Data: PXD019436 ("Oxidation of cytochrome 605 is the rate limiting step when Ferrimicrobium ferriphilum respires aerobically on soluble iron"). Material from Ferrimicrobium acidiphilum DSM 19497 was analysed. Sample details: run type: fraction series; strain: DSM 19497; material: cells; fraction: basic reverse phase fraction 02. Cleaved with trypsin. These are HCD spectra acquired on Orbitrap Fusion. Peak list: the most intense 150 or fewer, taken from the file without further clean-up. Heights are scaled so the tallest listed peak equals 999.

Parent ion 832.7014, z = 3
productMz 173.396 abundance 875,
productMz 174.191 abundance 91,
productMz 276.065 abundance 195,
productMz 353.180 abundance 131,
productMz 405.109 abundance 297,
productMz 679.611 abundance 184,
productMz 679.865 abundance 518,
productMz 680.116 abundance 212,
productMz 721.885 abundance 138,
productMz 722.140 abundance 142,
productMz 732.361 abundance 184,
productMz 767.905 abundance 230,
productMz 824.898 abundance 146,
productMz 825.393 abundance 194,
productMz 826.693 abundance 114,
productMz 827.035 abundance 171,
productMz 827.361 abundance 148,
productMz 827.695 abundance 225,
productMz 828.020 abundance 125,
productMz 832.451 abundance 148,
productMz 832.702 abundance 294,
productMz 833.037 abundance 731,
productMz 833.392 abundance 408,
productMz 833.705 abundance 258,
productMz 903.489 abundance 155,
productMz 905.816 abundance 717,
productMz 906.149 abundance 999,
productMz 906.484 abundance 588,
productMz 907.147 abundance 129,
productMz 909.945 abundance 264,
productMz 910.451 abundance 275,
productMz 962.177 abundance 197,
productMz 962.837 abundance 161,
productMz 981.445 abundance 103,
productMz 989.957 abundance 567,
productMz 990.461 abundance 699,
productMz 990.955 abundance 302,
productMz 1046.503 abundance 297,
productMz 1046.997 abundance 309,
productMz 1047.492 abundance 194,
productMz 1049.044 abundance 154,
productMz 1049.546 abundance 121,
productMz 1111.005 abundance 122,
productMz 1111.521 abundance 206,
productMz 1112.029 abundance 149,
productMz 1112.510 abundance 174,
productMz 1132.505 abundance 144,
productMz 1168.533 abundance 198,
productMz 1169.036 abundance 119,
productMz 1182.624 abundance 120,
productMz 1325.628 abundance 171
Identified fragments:
  1325.628 y12
  824.898 y14(2+) +WH
  909.945 y16(2+) +GI
  989.957 y17(2+) +C[+57.0215]
  1046.503 y18(2+) +L
  1111.005 y19(2+) +E
  1168.533 y20(2+) +D
  276.065 b2 +C[+57.0215]D
  405.109 b3 +E
  981.445 y17-NH3(2+)
  826.693 prec-H2O(3+)
  832.702 prec(3+)
  825.393 y14(2+) 13C
  833.037 prec(3+) 13C
  910.451 y16(2+) 13C
  990.461 y17(2+) 13C
  990.955 y17(2+) 13C2
  1046.997 y18(2+) 13C
  1047.492 y18(2+) 13C2
  1169.036 y20(2+) 13C
Interpretation: C[+57.0215]DELC[+57.0215]GIWHGAMYNYGHVVSK, probability 90%
Formula: C109H158N30O32S3 | Monoisotopic mass: 2495.0821 Da | Precursor mass error: +0.1 ppm | Explained intensity: 41% | Bonds covered: 7 of 20 | Protein match: cytochrome-c oxidase (ctaC2, A0A0D8FR91) | Species: Ferrimicrobium acidiphilum | Observed mass: 2495.082 Da